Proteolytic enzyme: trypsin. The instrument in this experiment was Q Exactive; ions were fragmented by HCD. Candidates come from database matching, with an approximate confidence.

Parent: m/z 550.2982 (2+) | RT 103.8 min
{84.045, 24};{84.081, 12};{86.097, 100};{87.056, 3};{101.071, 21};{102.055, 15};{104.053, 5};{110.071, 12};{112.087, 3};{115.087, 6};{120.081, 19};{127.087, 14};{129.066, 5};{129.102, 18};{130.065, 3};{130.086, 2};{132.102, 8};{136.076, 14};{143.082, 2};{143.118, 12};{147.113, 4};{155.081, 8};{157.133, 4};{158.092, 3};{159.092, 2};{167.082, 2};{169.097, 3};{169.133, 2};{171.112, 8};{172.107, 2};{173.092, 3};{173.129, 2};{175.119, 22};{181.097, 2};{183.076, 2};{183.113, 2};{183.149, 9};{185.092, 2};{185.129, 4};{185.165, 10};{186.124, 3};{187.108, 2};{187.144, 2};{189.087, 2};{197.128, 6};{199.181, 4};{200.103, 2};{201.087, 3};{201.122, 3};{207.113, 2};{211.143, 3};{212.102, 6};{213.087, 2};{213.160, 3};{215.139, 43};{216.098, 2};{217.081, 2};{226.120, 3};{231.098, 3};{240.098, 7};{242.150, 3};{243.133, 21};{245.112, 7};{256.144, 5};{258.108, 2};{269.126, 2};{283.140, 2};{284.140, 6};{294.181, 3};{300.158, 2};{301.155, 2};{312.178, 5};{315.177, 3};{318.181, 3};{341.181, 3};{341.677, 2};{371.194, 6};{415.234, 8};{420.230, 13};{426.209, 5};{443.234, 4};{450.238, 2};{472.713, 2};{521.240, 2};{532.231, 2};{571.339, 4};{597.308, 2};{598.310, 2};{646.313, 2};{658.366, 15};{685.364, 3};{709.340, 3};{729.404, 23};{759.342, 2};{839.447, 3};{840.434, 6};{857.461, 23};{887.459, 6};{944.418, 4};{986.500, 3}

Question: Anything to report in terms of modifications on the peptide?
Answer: The answer is no.

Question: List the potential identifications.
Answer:
1. LEQASRPWL (secure, 99%)

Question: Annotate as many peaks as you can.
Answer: 86.097 (imm L/I), 215.139 (a2), 84.045 (imm E-H2O), 729.404 (y6), 857.461 (y7), 243.133 (b2), 101.071 (imm Q), 102.055 (imm E), 658.366 (y5), 420.230 (y7-H2O(2+)), 415.234 (y3), 132.102 (y1), 840.434 (y7-NH3), 371.194 (b3), 443.234 (internal QASR), 571.339 (y4), 685.364 (b6), 315.177 (internal ASR), 318.181 (y2), 839.447 (y7-H2O), 112.087 (imm R-NH3), 986.500 (y8), 159.092 (imm W)

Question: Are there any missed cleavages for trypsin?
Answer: None present.

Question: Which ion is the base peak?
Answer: The annotation at m/z 86.097 is imm L/I, which stands for the immonium ion of leucine or isoleucine.

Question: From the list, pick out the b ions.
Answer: b2, b3 and b6.

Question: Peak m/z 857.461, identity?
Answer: The peak at m/z 857.461 is the ion y7, which here means the last 7 residues (QASRPWL), charge 1+.